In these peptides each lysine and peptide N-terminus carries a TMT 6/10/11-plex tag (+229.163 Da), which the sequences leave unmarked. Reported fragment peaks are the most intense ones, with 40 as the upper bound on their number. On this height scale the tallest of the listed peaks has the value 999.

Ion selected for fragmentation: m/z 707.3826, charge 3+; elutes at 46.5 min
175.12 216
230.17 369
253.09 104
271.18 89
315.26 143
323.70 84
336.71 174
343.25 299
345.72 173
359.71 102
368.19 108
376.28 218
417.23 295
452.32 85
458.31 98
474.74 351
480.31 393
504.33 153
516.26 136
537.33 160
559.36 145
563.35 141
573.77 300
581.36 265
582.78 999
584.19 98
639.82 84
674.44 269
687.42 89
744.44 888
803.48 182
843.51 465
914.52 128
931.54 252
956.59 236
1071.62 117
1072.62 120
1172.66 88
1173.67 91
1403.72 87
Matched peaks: y_1 = 175.12, y_4 = 458.31, y_5 = 559.36, y_6 = 687.42, y_7 = 744.44, y_8 = 843.51, y_9 = 956.59, y_10 = 1071.62, y_11 = 1172.66, b_1 = 343.25, b_2 = 480.31, b_3 = 581.36, b_4^2 = 359.71, b_5^2 = 417.23, b_6^2 = 474.74, b_8^2 = 582.78, y_2-NH3 = 271.18, b_3-H2O = 563.35, b_7-H2O^2 = 516.26, b_8-H2O^2 = 573.77, a_1 = 315.26, a_2 = 452.32, internal HD = 253.09, whole tag = 230.17, y_10 13C = 1072.62, y_11 13C = 1173.67
Peptide candidates:
1. IHTHDDTDLVGQTGIIR - 0.99
Explained intensity: 75%; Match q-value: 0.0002; From protein: Transcription elongation factor SPT5 (Spt5, Q9V460); Location: 981-997; Organism: Drosophila melanogaster; Neutral mass: 2119.126 Da

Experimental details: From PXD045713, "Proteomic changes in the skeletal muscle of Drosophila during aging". In terms of species, the sample is from Drosophila melanogaster. The sample: run type: fraction series; strain: w1118; material: thorax (skeletal muscle), male; mixed conditions: age 1 week and 8 weeks; fraction: 13. Protein cleavage by trypsin. Spectra from Orbitrap Fusion, fragmentation method HCD.